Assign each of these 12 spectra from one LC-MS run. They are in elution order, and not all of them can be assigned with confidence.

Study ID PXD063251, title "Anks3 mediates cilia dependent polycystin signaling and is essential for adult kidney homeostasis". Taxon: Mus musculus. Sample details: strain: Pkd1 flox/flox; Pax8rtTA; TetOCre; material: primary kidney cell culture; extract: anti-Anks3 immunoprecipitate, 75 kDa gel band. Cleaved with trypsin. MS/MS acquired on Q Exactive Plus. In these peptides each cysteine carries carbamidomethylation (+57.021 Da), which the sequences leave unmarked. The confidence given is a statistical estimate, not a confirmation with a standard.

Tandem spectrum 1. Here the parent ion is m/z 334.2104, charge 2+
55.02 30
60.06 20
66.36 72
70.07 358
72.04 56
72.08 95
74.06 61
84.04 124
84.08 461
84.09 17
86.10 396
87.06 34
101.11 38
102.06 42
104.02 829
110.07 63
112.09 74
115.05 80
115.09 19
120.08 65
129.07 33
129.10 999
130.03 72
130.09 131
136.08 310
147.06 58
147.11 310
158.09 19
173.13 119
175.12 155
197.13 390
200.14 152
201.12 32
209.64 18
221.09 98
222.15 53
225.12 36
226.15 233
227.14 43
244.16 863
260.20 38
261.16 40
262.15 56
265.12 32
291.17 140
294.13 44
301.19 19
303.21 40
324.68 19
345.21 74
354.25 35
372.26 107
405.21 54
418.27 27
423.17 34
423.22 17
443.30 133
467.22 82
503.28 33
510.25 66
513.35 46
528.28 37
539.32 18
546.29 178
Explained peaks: nothing assigned
Top candidate: unknown

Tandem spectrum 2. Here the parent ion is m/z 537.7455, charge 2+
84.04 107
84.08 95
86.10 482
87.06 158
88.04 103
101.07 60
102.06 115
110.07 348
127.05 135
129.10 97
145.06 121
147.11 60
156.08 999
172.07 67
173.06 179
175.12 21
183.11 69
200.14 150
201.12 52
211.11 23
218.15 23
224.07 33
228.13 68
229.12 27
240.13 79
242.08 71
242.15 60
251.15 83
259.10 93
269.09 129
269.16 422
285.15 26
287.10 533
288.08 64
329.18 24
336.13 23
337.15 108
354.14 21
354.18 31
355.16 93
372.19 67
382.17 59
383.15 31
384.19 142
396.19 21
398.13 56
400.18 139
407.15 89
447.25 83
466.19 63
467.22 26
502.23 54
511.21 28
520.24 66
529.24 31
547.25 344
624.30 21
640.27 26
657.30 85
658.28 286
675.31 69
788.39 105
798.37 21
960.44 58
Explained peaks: nothing assigned
Top candidate: not identified

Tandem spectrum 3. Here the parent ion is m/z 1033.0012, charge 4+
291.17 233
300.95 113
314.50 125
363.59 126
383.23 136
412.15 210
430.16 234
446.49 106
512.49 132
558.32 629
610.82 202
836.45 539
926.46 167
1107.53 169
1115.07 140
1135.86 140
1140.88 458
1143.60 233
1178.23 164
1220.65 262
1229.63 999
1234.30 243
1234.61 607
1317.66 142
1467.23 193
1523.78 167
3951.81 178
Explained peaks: nothing assigned
Top candidate: unknown

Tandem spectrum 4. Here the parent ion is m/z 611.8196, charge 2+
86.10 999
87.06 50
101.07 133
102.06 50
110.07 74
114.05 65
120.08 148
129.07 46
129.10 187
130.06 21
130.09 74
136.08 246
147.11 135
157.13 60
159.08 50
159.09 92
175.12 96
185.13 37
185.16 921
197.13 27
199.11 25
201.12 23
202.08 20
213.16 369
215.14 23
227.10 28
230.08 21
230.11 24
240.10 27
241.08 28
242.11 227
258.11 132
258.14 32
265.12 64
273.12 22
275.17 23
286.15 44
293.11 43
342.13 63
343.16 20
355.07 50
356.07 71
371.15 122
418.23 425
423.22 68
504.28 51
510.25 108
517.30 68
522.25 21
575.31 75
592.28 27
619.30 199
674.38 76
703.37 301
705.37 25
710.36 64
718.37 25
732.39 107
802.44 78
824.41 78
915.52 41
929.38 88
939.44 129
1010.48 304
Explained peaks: y_1 +K = 147.11, y_4 +QLE = 517.30, y_6 +QS = 732.39, y_8 +DY = 1010.48, b_2 +LV = 213.16, b_5 +DYQ = 619.30, y_1-H2O = 129.10, y_1-NH3 = 130.09, a_2 = 185.16, imm. L/I = 86.10, imm. Q = 101.07, imm. E = 102.06, imm. Y = 136.08
Top candidate: LVDYQSQLEK - 0.55; or none of these - 0.45

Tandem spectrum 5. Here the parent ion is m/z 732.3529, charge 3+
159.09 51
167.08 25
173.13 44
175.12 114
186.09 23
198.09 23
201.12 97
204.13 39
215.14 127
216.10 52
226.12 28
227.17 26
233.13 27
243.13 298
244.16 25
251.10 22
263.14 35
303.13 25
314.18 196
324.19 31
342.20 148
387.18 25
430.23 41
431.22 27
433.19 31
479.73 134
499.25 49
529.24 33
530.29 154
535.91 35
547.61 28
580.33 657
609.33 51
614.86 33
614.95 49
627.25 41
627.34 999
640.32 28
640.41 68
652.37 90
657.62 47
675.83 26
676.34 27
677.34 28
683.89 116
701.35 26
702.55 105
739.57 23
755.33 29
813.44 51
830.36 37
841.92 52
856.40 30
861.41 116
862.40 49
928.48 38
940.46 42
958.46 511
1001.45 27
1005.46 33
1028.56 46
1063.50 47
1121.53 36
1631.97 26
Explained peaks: nothing assigned
Top candidate: not identified

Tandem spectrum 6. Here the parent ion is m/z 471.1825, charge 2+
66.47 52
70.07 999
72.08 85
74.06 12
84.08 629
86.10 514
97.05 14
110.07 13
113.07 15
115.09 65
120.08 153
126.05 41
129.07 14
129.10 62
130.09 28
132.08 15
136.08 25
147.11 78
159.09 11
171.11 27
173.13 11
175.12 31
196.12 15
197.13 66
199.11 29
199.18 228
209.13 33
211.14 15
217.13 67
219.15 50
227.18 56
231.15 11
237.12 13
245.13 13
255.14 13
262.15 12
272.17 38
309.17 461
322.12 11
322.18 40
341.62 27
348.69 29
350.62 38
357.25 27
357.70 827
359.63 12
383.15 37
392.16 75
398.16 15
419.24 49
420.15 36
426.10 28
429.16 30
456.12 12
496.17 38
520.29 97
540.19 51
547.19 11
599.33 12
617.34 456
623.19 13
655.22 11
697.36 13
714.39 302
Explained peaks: nothing assigned
Top candidate: unassigned

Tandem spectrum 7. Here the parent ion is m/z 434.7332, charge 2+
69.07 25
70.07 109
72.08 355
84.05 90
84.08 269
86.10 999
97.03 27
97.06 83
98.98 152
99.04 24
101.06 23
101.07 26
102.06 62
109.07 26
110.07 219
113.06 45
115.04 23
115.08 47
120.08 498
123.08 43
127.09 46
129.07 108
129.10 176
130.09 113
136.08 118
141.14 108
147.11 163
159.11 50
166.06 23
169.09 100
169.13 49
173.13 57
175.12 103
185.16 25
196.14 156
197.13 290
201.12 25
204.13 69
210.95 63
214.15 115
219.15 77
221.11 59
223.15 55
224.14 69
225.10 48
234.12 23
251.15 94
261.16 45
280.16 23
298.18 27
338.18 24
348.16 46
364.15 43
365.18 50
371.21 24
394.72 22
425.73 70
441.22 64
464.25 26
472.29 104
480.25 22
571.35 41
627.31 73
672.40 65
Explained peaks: y_1 +K = 147.11, y_4 +MVS = 464.25, y_5 +Y = 627.31, y_1-H2O = 129.10, y_1-NH3 = 130.09, b_2-H2O = 224.14, a_1 = 101.07, a_2 = 214.15, p-H2O++ = 425.73, imm. V = 72.08, imm. Q-NH3 = 84.05, imm. K-NH3 = 84.08, imm. L/I = 86.10, imm. Y = 136.08
Top candidate: QLYMVSK - 0.50; or none of these - 0.50

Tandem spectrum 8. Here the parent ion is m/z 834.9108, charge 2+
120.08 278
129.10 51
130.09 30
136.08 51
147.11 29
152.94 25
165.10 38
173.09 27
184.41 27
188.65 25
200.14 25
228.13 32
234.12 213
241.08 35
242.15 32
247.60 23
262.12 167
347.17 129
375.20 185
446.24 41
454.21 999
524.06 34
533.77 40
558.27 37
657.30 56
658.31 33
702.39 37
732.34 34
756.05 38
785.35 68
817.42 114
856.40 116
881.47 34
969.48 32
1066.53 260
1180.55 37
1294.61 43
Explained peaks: nothing assigned
Top candidate: unidentified

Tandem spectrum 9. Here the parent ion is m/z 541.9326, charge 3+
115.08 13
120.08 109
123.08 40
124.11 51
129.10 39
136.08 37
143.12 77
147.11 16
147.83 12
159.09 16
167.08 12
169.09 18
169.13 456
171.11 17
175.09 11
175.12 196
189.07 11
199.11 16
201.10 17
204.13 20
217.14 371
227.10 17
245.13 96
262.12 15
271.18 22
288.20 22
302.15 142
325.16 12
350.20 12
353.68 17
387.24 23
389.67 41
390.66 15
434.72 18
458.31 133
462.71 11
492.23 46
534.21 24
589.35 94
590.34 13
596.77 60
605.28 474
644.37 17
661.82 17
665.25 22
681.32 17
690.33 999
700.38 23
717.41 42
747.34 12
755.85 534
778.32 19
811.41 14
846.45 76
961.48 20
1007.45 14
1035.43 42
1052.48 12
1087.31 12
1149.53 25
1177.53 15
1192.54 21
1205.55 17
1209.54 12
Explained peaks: nothing assigned
Top candidate: not identified

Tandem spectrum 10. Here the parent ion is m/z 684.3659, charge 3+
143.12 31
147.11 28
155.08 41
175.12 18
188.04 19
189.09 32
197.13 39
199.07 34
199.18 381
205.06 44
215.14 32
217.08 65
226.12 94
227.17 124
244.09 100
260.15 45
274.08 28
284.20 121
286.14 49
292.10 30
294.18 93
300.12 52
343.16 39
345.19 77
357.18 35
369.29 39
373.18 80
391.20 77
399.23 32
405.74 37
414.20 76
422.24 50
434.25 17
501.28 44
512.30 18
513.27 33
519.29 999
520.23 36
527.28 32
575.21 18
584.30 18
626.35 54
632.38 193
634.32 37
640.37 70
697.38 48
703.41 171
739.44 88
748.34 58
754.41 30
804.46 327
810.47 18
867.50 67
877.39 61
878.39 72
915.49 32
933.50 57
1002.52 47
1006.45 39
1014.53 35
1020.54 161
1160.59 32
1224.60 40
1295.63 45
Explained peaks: nothing assigned
Top candidate: none found

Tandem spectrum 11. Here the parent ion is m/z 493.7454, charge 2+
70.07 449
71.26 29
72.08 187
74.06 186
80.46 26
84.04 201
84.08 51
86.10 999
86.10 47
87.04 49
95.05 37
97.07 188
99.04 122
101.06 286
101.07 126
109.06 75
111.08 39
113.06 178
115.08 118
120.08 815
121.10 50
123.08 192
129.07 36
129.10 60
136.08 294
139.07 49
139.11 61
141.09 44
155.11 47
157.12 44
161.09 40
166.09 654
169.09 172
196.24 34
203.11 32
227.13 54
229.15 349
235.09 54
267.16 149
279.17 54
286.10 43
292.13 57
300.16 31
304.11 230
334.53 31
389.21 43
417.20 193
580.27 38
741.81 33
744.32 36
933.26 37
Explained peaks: nothing assigned
Top candidate: none found

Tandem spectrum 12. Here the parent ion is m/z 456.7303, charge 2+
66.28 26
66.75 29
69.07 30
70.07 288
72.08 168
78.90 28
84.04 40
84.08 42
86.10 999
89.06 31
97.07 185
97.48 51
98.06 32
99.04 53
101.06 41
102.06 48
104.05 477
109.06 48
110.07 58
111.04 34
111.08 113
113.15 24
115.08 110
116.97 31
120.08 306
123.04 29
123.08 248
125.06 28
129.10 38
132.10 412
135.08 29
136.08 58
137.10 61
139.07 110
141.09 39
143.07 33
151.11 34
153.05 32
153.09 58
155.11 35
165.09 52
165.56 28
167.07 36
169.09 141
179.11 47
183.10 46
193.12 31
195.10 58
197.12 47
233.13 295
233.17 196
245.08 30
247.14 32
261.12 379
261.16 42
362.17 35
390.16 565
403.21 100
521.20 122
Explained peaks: nothing assigned
Top candidate: no confident match